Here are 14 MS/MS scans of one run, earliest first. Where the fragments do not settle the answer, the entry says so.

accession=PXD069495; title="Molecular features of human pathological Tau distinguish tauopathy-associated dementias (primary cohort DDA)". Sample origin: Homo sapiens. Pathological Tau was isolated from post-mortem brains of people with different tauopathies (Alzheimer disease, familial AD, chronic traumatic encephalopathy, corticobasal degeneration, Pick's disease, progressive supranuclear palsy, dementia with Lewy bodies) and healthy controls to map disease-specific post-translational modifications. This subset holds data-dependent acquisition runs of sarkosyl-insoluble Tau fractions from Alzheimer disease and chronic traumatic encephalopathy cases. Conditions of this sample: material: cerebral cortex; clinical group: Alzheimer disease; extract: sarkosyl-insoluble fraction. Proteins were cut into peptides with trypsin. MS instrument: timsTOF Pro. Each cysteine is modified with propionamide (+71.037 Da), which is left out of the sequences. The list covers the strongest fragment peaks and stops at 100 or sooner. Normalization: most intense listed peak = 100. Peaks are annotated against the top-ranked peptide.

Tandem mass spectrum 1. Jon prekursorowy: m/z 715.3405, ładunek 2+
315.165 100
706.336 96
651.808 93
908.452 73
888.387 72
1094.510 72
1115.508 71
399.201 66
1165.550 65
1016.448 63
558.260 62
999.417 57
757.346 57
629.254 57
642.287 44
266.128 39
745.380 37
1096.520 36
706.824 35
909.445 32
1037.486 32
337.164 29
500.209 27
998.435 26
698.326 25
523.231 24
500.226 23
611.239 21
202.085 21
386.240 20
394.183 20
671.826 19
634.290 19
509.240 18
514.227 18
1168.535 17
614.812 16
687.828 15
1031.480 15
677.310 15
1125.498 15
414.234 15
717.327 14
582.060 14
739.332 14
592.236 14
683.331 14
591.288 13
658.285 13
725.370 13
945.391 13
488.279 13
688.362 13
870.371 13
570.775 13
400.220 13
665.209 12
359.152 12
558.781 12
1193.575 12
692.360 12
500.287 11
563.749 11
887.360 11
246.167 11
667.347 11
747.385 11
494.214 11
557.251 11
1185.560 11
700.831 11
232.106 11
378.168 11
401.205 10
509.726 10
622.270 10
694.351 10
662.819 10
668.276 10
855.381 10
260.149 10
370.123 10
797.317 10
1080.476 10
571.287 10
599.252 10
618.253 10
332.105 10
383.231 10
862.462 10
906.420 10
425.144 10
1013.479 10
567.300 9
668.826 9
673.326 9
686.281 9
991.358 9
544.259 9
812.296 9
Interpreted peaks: y(3) 399.201, y(4) 514.227, y(5) 629.254, y(6) 757.346, y(7) 888.387, y(8) 1016.448, y(9) 1115.508, y(9)++ 558.260, y(10)++ 614.812, y(11)++ 671.826, b(2) 202.085, b(3) 315.165, b(4) 414.234, b(6) 673.326, b(9) 1031.480, b(10) 1168.535, b(11)++ 642.287, y(5)-H2O 611.239, y(6)-H2O 739.332, y(7)-H2O 870.371, y(8)-H2O 998.435, y(8)-NH3 999.417, y(8)-NH3++ 500.209, y(11)-H2O++ 662.819, b(9)-H2O 1013.479, a(4) 386.240, p-H2O++ 706.336, p-NH3++ 706.824
Sequence: SNIVQMKDDHDK
Match probability: 99%

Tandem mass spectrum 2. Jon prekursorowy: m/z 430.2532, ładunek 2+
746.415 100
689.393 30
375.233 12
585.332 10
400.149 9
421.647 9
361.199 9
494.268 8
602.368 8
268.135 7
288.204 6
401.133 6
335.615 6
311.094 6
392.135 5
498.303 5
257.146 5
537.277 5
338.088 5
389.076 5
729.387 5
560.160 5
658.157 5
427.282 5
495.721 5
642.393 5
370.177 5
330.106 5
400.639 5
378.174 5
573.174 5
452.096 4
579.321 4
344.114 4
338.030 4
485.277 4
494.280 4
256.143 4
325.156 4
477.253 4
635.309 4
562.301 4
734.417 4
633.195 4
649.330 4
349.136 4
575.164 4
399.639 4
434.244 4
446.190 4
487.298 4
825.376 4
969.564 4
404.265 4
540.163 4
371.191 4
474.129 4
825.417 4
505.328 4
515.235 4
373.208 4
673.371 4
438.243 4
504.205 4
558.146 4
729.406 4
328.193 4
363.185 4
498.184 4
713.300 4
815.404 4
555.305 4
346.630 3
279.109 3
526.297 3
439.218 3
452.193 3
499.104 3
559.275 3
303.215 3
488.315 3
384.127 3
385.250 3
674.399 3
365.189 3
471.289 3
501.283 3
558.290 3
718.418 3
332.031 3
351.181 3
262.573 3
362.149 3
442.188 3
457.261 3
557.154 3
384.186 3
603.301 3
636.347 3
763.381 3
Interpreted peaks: y(2) 288.204, y(3) 375.233, y(4) 488.315, y(5) 602.368, y(6) 689.393, y(7) 746.415, b(5) 485.277, y(4)-NH3 471.289, y(5)-NH3 585.332, y(7)-NH3 729.387
Sequence: IGSNLSIR
Match probability: 99%

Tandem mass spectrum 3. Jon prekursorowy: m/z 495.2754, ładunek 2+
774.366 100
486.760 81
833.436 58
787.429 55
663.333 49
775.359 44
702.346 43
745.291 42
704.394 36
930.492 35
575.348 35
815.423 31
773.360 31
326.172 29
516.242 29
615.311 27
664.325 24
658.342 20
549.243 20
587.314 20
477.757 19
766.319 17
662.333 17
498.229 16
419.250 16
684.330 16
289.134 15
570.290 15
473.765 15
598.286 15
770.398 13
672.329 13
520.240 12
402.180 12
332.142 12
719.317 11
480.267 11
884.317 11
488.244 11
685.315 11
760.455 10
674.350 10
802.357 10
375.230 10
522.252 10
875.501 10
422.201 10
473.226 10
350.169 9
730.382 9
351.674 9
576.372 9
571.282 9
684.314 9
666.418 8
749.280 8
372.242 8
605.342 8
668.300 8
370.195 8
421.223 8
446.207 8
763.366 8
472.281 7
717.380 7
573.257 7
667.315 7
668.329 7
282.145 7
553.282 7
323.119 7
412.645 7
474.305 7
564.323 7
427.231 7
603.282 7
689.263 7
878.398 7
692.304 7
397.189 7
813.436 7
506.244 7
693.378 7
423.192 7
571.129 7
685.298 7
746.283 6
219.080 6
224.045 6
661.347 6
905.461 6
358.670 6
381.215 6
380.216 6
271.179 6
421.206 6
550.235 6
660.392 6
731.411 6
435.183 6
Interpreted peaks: y(3) 375.230, y(4) 474.305, y(5) 575.348, y(6) 704.394, y(7) 833.436, b(4) 516.242, b(5) 615.311, b(6) 702.346, b(6)++ 351.674, b(7) 815.423, y(2)-NH3 271.179, b(3)-H2O 397.189, b(4)-H2O 498.229, b(5)-NH3 598.286, b(6)-H2O 684.330, b(6)-NH3 685.315, a(4) 488.244, a(5) 587.314, a(6) 674.350, a(7) 787.429, p-NH3++ 486.760
Sequence: REETVSLR
Match probability: 99%

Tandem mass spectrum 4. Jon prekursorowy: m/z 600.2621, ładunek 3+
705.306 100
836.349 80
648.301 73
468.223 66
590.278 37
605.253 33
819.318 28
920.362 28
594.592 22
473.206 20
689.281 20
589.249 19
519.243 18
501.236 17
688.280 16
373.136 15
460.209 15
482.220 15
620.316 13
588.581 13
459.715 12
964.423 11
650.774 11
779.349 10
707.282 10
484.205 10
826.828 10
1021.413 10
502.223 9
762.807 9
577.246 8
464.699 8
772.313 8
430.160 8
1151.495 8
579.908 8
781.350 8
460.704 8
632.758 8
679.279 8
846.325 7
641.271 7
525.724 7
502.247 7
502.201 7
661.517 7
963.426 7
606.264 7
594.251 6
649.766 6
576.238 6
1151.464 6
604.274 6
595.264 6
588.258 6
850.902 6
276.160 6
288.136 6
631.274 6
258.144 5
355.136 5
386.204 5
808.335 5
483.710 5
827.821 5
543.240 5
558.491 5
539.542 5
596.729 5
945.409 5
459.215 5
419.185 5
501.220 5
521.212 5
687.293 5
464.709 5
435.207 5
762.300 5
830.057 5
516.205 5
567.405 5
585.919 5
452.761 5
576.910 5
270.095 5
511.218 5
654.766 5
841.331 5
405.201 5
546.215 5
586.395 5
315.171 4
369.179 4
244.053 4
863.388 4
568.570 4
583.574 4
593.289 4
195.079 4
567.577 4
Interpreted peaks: y(2) 276.160, y(3) 405.201, y(4) 519.243, y(5) 590.278, y(6) 705.306, y(7) 836.349, y(10) 1151.464, y(10)++ 576.238, y(11)++ 649.766, y(12)++ 707.282, b(3) 386.204, b(4) 501.236, b(5) 648.301, b(6) 779.349, b(8) 963.426, b(8)++ 482.220, b(10)++ 605.253, b(13)++ 762.300, b(14)++ 826.828, y(2)-H2O 258.144, y(4)-NH3 502.223, y(6)-H2O 687.293, y(6)-NH3 688.280, y(7)-NH3 819.318, y(8)-NH3 920.362, y(9)-NH3++ 502.201, y(11)-NH3++ 641.271, y(13)-H2O++ 762.807, b(3)-NH3 369.179, b(4)-NH3 484.205, b(5)-NH3 631.274, b(8)-H2O 945.409, b(8)-H2O++ 473.206, b(10)-NH3++ 596.729, b(12)-NH3++ 689.281, p-H2O+++ 594.251, p-NH3+++ 594.592, internal QED 373.136, internal DANE 430.160
Sequence: KQEDFMT(-h2o)TMDANEEK
Match probability: 50%
Competing matches: KQEDFMTT(-h2o)MDANEEK (prob. 40%)
Too few site-determining ions to place the modification firmly.

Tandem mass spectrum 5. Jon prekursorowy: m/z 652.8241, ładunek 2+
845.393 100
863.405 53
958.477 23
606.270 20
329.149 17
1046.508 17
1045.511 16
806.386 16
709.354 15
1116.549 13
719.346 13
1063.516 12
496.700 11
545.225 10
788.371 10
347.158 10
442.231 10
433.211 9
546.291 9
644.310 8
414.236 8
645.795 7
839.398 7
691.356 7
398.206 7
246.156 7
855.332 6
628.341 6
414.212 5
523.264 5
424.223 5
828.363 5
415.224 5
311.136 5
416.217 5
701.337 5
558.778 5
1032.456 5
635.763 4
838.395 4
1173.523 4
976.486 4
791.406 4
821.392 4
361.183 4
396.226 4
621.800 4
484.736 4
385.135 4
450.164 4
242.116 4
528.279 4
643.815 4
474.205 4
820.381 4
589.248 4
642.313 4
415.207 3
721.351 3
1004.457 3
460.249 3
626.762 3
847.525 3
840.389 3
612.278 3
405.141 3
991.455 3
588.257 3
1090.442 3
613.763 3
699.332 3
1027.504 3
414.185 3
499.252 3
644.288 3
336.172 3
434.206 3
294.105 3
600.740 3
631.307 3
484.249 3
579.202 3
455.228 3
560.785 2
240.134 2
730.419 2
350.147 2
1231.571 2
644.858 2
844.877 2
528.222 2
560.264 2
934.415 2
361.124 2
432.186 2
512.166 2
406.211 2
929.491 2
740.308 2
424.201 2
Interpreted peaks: y(2) 246.156, y(3) 361.183, y(5) 606.270, y(6) 719.346, y(7) 806.386, y(8) 863.405, y(9) 976.486, y(10) 1045.511, y(10)++ 523.264, y(11) 1116.549, y(11)++ 558.778, b(4) 329.149, b(5) 442.231, b(6) 499.252, y(4)-H2O 414.212, y(5)-H2O 588.257, y(5)-NH3 589.248, y(6)-H2O 701.337, y(7)-H2O 788.371, y(8)-H2O 845.393, y(9)-H2O 958.477, y(10)-H2O 1027.504, b(3)-H2O 242.116, b(4)-H2O 311.136, b(5)-H2O 424.223, a(5) 414.236, p-H2O++ 643.815, p-NH3++ 644.310, internal S(-h2o)IG 240.134, internal LCAD 474.205, y(10) iso1 1046.508
Sequence: TSAS(-h2o)IGSLCADAR
Match probability: 55%
Competing matches: TSASIGS(-h2o)LCADAR (prob. 25%)
Too few site-determining ions to place the modification firmly.

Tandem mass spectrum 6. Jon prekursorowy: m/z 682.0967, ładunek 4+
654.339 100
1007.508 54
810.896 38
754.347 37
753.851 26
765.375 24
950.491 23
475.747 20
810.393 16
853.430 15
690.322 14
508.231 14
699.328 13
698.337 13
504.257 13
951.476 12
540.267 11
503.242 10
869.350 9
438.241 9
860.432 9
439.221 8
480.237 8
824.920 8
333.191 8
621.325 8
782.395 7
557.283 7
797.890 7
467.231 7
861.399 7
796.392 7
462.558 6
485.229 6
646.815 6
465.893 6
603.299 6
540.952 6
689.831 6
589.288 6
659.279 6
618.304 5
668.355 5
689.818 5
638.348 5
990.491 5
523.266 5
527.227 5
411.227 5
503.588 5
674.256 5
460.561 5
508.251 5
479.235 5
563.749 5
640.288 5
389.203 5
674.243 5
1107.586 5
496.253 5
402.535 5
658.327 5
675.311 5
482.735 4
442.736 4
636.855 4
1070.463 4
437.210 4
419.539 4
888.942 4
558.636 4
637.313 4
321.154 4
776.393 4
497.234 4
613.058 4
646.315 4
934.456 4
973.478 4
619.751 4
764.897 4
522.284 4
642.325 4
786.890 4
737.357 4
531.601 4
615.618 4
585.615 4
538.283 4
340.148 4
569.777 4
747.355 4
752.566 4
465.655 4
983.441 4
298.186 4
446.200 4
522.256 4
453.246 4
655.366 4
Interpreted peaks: y(2) 333.191, y(4) 557.283, y(5) 654.339, y(6) 782.395, y(7) 853.430, y(8) 950.491, y(8)++ 475.747, y(9) 1007.508, y(9)++ 504.257, y(15)+++ 589.288, b(6) 638.348, b(10)++ 538.283, b(12)++ 689.831, b(13)++ 753.851, b(14)++ 810.393, b(23)+++ 860.432, y(4)-NH3 540.267, y(5)-NH3 637.313, y(6)-NH3 765.375, y(8)-NH3++ 467.231, y(9)-NH3 990.491, b(3)-NH3 340.148, b(4)-H2O 438.241, b(4)-NH3 439.221, b(5)-NH3 522.256, b(6)-NH3 621.325, internal VEVT(-h2o) 411.227, internal PSHW 508.231, internal PAQPSH 618.304, b(13)++ iso1 754.347
Sequence: QVEVT(-h2o)VHKGDECQLVGPAQPSHWK
Match probability: 70%
Competing matches: QVE(-h2o)VTVHKGDECQLVGPAQPSHWK (prob. 5%); QVEVTVHKGD(-h2o)ECQLVGPAQPSHWK (prob. 5%)
Too few site-determining ions to place the modification firmly.

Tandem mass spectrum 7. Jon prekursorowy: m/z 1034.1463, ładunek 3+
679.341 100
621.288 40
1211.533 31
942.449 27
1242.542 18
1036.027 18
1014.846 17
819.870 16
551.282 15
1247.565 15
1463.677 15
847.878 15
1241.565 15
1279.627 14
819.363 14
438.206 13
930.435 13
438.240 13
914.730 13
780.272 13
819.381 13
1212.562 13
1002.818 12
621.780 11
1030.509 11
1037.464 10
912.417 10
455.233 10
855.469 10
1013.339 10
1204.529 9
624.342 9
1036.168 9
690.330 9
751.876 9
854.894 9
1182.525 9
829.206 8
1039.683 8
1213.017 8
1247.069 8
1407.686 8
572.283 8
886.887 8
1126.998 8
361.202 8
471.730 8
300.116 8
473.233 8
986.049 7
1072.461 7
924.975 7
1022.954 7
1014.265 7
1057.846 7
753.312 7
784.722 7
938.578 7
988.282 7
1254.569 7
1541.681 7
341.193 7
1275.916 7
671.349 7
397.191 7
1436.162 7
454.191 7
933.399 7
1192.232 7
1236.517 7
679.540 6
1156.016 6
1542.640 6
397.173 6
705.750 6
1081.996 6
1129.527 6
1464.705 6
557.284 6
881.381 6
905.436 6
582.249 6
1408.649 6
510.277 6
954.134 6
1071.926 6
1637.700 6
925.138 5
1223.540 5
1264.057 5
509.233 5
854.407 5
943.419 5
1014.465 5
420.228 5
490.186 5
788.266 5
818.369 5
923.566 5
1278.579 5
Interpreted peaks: y(5) 557.284, y(10) 942.449, y(10)++ 471.730, y(13) 1241.565, y(13)++ 621.288, y(17) 1637.700, y(17)++ 819.363, y(18)++ 847.878, y(25)++ 1211.533, y(26)++ 1247.069, b(5) 438.240, b(6) 551.282, b(8) 679.341, b(16) 1463.677, y(13)-H2O 1223.540, b(5)-H2O 420.228, internal PP(ox)GE 397.173, internal P(ox)GPP(ox)GA 509.233, y(17)++ iso1 819.870, y(26)++ iso1 1247.565
Sequence: GLP(ox)GPP(ox)GAP(ox)GPQGFQGPP(ox)GEP(ox)GEP(ox)GASGPMGPR
Match probability: 35%

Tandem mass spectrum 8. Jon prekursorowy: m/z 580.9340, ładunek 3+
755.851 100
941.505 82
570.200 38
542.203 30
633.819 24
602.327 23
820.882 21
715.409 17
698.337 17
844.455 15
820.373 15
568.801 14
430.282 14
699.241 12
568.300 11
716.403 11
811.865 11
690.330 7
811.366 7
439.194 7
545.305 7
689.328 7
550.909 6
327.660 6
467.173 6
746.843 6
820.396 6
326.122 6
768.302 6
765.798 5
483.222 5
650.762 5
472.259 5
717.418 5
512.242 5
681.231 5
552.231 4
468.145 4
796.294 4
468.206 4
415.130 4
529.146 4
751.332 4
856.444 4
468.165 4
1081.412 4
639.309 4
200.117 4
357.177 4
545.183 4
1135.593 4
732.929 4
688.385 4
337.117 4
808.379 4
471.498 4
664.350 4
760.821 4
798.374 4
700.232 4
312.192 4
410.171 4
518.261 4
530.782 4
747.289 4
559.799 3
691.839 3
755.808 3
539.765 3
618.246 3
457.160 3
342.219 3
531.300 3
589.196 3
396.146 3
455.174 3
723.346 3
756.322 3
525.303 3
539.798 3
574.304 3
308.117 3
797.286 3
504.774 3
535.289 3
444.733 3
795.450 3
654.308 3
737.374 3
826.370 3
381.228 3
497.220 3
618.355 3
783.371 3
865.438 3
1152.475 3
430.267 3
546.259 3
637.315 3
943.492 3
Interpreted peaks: y(4) 430.282, y(5) 545.305, y(6) 602.327, y(7) 715.409, y(8) 844.455, y(9) 941.505, y(11) 1135.593, y(11)++ 568.300, y(12)++ 633.819, y(13)++ 698.337, y(14)++ 755.851, y(15)++ 820.373, y(3)-NH3 342.219, y(10)-H2O++ 530.782, y(13)-H2O++ 689.328, y(14)-H2O++ 746.843, y(15)-H2O++ 811.366, y(15)-NH3++ 811.865, b(4)-H2O 457.160, internal IGDA 357.177, internal EMGH 455.174, y(11)++ iso1 568.801, y(15)++ iso1 820.882
Sequence: TEDEMGHPEIGDAIAR
Match probability: 99%

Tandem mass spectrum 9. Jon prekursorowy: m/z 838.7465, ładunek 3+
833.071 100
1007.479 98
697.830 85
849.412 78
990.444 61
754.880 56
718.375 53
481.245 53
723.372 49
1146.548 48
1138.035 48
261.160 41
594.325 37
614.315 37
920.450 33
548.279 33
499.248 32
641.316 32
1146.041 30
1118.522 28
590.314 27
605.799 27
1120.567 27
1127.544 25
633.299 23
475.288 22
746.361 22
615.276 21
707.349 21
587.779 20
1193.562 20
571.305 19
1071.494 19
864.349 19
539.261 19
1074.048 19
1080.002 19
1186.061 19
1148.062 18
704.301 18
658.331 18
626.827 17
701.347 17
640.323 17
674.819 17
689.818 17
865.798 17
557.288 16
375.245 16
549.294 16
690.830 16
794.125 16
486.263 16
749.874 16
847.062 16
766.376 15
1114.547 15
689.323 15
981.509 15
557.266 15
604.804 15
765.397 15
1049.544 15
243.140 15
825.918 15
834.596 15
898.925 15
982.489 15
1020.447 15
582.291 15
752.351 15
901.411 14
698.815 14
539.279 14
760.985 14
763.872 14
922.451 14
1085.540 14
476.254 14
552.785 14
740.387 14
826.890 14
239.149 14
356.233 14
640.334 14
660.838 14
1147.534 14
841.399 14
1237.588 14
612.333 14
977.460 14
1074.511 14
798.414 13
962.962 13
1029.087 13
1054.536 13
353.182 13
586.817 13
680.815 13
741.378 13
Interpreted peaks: -
Sequence: no reliable match

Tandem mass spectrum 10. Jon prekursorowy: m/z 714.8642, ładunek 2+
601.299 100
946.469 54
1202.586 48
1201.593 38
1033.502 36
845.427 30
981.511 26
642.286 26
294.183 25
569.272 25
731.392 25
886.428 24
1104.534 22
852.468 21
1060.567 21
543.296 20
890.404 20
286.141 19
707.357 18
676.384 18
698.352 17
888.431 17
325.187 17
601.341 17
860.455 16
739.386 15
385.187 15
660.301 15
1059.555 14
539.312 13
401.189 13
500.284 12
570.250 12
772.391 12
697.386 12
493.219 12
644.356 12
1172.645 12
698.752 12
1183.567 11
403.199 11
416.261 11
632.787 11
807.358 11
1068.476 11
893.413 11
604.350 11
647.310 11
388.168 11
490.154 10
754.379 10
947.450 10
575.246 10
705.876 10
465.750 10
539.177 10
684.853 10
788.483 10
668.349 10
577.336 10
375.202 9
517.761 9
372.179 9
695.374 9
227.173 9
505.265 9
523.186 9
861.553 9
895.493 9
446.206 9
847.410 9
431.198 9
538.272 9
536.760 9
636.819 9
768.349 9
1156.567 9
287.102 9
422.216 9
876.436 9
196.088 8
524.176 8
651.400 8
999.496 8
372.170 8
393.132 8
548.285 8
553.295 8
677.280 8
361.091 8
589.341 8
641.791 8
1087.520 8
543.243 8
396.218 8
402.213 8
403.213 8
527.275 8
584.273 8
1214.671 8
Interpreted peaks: y(2) 294.183, y(6) 772.391, y(7) 886.428, y(8) 1033.502, y(9) 1104.534, y(10) 1201.593, y(10)++ 601.299, b(3) 325.187, b(4) 396.218, b(5) 543.296, y(6)-H2O 754.379, y(9)-NH3 1087.520, y(10)-H2O 1183.567, internal PAFNET 660.301, y(10) iso1 1202.586
Sequence: LNPAFNETFTFK
Match probability: 99%

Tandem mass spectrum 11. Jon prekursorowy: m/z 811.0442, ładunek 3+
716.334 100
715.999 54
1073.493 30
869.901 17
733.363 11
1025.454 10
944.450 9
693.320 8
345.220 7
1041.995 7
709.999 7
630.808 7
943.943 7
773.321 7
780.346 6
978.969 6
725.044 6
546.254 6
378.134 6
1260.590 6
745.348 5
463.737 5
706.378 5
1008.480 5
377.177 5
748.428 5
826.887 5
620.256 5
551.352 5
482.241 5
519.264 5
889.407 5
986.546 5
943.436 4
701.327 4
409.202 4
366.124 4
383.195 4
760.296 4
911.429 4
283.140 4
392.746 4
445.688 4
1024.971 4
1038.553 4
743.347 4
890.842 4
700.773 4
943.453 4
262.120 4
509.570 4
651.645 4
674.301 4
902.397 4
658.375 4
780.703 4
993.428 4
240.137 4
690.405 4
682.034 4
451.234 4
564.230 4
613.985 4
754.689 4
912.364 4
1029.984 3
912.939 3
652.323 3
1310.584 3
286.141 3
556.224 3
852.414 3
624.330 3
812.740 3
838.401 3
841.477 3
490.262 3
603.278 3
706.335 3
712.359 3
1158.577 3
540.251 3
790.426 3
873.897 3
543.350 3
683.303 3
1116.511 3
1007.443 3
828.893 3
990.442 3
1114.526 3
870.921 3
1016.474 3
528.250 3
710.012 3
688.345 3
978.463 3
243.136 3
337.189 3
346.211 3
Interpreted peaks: y(3) 345.220, y(6) 706.378, y(12) 1260.590, y(12)++ 630.808, y(16)++ 869.901, y(18)++ 1024.971, y(19)++ 1073.493, y(19)+++ 715.999, b(3) 286.141, b(4) 383.195, b(5) 546.254, b(6) 693.320, b(7) 780.346, b(8) 943.436, y(8)-H2O++ 463.737, y(18)-NH3++ 1016.474, b(5)-H2O 528.250, y(19)+++ iso1 716.334
Sequence: N(deam)GLPYFSYDLGSGDTHTM(ox)IPTK
Match probability: 80%

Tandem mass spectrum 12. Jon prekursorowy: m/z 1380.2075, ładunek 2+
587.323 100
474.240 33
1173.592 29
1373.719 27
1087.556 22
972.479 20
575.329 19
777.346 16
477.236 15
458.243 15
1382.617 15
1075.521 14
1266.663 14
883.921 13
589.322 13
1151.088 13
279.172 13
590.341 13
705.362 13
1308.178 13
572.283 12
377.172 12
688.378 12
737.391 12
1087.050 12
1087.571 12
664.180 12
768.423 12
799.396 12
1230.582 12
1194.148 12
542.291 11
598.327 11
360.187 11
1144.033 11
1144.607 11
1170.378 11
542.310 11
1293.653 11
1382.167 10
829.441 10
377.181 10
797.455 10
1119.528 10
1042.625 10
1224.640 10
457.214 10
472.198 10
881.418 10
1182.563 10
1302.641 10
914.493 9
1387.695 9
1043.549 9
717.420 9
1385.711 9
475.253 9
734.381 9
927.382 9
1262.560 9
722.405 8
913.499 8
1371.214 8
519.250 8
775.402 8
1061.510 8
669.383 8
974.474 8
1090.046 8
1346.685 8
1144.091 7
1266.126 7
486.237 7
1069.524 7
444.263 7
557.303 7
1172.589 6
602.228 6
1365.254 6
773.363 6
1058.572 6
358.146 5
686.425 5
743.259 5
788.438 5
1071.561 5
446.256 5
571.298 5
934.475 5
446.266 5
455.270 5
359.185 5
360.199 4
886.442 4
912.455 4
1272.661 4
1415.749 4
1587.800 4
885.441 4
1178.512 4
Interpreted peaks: y(4) 575.329, y(6) 885.441, y(7) 972.479, y(8) 1071.561, y(9) 1172.589, y(12) 1385.711, y(19)++ 1087.050, y(22)++ 1266.663, b(4) 474.240, b(5) 587.323, b(7) 799.396, b(15) 1587.800, y(4)-H2O 557.303, y(5)-NH3 705.362, b(3)-NH3 358.146, b(4)-NH3 457.214, p-H2O++ 1371.214, y(6) iso1 886.442, y(19)++ iso1 1087.556
Sequence: NIM(ox)VIPDLYLN(deam)AGGVTVSYFEWLK
Match probability: 80%

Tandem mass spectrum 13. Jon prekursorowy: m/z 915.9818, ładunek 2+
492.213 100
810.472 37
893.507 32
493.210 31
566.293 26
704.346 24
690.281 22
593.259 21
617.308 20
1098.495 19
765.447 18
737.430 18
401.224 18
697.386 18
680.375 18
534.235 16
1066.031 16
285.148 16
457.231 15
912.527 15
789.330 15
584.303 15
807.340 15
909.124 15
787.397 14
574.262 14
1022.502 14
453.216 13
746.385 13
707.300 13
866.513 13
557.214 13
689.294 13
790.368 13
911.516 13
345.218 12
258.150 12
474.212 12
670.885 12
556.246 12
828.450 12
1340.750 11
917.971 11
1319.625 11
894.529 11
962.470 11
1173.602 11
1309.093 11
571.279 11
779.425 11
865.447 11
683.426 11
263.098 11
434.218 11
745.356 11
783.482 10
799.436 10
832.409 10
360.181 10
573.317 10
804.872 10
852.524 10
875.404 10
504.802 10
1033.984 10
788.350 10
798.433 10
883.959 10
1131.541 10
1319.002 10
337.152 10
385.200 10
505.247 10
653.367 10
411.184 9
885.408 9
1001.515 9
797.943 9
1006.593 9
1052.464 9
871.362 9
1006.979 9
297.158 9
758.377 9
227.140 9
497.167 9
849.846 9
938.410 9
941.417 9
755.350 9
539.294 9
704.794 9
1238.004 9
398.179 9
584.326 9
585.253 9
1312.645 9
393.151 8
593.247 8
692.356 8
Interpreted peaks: y(5) 492.213, y(6) 593.259, y(8) 807.340, b(6) 584.303, b(7) 697.386, b(8) 810.472, b(9) 911.516, y(7)-H2O 690.281, y(8)-H2O 789.330, b(5)-H2O 453.216, b(6)-H2O 566.293, b(9)-H2O 893.507, b(10)-H2O 1006.593
Sequence: EGGVQLLLTIVDTPGFGD
Match probability: 90%

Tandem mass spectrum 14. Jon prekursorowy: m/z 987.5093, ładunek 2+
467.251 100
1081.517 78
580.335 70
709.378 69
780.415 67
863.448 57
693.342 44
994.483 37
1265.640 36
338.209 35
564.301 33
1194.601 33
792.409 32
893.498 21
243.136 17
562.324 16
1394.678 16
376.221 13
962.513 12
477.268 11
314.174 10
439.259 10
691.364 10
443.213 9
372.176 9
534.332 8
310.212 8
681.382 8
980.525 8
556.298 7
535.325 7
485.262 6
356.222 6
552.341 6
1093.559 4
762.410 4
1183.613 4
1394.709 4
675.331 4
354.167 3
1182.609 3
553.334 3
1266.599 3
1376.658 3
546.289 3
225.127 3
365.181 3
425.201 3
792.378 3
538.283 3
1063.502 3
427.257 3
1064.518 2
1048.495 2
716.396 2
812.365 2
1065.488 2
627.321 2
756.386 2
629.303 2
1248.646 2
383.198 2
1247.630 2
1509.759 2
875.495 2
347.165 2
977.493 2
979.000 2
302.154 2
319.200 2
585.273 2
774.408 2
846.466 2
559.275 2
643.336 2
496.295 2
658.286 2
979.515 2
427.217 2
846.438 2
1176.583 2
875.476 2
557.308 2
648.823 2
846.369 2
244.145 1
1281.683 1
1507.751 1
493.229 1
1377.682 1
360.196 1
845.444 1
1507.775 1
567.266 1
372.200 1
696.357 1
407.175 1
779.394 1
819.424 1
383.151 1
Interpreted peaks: -
Sequence: unidentified